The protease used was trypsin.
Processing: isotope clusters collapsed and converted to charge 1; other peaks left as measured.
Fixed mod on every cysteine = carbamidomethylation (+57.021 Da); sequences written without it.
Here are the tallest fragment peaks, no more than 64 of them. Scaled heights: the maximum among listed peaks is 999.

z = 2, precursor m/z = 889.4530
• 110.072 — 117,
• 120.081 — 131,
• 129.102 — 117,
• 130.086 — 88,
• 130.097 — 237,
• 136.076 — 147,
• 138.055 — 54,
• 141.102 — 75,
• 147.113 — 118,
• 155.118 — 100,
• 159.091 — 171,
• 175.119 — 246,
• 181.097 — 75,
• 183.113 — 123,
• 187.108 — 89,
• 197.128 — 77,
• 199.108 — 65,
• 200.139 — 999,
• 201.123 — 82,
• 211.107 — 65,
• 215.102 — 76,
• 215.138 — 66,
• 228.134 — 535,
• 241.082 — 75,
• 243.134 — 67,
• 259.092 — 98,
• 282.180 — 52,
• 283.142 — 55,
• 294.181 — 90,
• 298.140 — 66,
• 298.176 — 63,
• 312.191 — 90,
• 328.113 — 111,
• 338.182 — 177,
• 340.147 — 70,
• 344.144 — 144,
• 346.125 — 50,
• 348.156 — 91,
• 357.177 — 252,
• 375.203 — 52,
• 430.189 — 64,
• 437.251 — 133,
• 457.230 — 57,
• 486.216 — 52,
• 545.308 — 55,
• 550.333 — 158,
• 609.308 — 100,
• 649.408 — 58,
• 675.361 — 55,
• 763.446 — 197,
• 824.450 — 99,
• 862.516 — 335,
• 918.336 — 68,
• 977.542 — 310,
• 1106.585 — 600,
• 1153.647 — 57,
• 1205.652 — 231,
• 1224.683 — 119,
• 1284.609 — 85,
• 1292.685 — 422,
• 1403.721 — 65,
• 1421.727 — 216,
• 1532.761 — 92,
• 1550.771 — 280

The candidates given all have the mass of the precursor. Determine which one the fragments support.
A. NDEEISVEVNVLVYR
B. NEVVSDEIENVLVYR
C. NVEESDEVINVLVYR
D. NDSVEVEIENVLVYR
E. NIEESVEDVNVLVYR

E = NIEESVEDVNVLVYR. b and y ion matches: 7 for A, 6 for B, 6 for C, 6 for D and 16 for E.

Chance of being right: 99%
Fragment annotation:
  136.08 Y immonium
  175.12 y(1)
  187.11 internal SV
  200.14 a(2)
  211.11 b(2)-NH3
  215.10 internal DV
  215.14 internal IE-CO
  228.13 b(2)
  241.08 internal EE-H2O
  243.13 internal IE
  259.09 internal EE
  328.11 internal EES-H2O
  338.18 y(2)
  340.15 b(3)-NH3
  344.14 internal VED
  346.13 internal EES
  357.18 b(3)
  437.25 y(3)
  486.22 b(4)
  550.33 y(4)
  649.41 y(5)
  763.45 y(6)
  862.52 y(7)
  977.54 y(8)
  1106.59 y(9)
  1205.65 y(10)
  1292.69 y(11)
  1403.72 y(12)-H2O
  1421.73 y(12)
  1532.76 y(13)-H2O
  1550.77 y(13)